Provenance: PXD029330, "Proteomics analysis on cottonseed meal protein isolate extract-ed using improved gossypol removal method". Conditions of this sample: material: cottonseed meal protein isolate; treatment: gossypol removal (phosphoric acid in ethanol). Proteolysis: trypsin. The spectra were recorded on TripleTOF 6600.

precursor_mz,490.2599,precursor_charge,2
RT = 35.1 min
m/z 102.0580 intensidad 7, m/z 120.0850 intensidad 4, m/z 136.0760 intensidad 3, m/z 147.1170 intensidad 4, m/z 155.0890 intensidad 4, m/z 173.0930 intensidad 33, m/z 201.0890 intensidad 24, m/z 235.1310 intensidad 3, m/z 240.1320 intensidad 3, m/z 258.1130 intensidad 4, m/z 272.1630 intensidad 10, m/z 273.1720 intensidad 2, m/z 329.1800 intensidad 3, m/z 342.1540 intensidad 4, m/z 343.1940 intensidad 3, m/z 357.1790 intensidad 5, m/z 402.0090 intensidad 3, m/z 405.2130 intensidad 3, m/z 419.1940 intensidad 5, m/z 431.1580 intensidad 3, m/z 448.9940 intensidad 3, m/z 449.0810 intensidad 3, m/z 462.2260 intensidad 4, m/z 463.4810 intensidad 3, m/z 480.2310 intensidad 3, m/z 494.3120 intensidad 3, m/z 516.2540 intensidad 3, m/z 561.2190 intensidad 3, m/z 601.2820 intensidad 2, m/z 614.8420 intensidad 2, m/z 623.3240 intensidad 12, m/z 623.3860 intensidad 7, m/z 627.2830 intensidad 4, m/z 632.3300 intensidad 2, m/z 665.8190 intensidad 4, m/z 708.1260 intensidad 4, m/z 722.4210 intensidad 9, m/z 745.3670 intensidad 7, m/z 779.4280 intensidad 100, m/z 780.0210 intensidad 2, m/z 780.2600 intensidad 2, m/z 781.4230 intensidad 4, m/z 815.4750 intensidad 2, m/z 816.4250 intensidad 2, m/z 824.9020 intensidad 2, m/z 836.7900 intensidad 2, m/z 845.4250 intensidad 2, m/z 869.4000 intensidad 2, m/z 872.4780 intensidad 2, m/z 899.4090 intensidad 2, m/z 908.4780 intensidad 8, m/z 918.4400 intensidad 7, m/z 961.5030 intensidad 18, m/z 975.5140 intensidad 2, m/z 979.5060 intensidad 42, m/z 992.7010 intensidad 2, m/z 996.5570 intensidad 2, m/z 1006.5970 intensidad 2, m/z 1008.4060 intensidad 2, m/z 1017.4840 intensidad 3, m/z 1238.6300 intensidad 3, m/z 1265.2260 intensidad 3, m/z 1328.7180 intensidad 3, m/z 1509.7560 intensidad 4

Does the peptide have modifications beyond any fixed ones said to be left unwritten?
No reportable modification.

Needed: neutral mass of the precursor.
The m/z less the proton mass (1.00728), all multiplied by 2, is 978.505 Da.

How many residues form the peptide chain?
It has 9 residues.

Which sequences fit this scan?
{"AEGVEFTVK": 0.95}

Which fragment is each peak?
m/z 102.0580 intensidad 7 ?, m/z 120.0850 intensidad 4 ?, m/z 136.0760 intensidad 3 ?, m/z 147.1170 intensidad 4 ?, m/z 155.0890 intensidad 4 ?, m/z 173.0930 intensidad 33 a2, m/z 201.0890 intensidad 24 b2, m/z 235.1310 intensidad 3 ?, m/z 240.1320 intensidad 3 ?, m/z 258.1130 intensidad 4 b3, m/z 272.1630 intensidad 10 ?, m/z 273.1720 intensidad 2 ?, m/z 329.1800 intensidad 3 ?, m/z 342.1540 intensidad 4 ?, m/z 343.1940 intensidad 3 ?, m/z 357.1790 intensidad 5 b4, m/z 402.0090 intensidad 3 ?, m/z 405.2130 intensidad 3 ?, m/z 419.1940 intensidad 5 ?, m/z 431.1580 intensidad 3 ?, m/z 448.9940 intensidad 3 ?, m/z 449.0810 intensidad 3 ?, m/z 462.2260 intensidad 4 ?, m/z 463.4810 intensidad 3 ?, m/z 480.2310 intensidad 3 ?, m/z 494.3120 intensidad 3 ?, m/z 516.2540 intensidad 3 ?, m/z 561.2190 intensidad 3 ?, m/z 601.2820 intensidad 2 ?, m/z 614.8420 intensidad 2 ?, m/z 623.3240 intensidad 12 ?, m/z 623.3860 intensidad 7 ?, m/z 627.2830 intensidad 4 ?, m/z 632.3300 intensidad 2 ?, m/z 665.8190 intensidad 4 ?, m/z 708.1260 intensidad 4 ?, m/z 722.4210 intensidad 9 y6, m/z 745.3670 intensidad 7 ?, m/z 779.4280 intensidad 100 y7, m/z 780.0210 intensidad 2 ?, m/z 780.2600 intensidad 2 ?, m/z 781.4230 intensidad 4 ?, m/z 815.4750 intensidad 2 ?, m/z 816.4250 intensidad 2 ?, m/z 824.9020 intensidad 2 ?, m/z 836.7900 intensidad 2 ?, m/z 845.4250 intensidad 2 ?, m/z 869.4000 intensidad 2 ?, m/z 872.4780 intensidad 2 ?, m/z 899.4090 intensidad 2 ?, m/z 908.4780 intensidad 8 y8, m/z 918.4400 intensidad 7 ?, m/z 961.5030 intensidad 18 ?, m/z 975.5140 intensidad 2 ?, m/z 979.5060 intensidad 42 ?, m/z 992.7010 intensidad 2 ?, m/z 996.5570 intensidad 2 ?, m/z 1006.5970 intensidad 2 ?, m/z 1008.4060 intensidad 2 ?, m/z 1017.4840 intensidad 3 ?, m/z 1238.6300 intensidad 3 ?, m/z 1265.2260 intensidad 3 ?, m/z 1328.7180 intensidad 3 ?, m/z 1509.7560 intensidad 4 ?

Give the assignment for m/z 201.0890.
m/z: 201.0890 | Ion: b2 | Description: the first 2 residues (AE), charge 1+

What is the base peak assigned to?
Assignment for m/z 779.4280: y7, i.e. the last 7 residues (GVEFTVK), charge 1+.

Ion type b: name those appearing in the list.
b2, b3 and b4.

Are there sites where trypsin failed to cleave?
None were missed.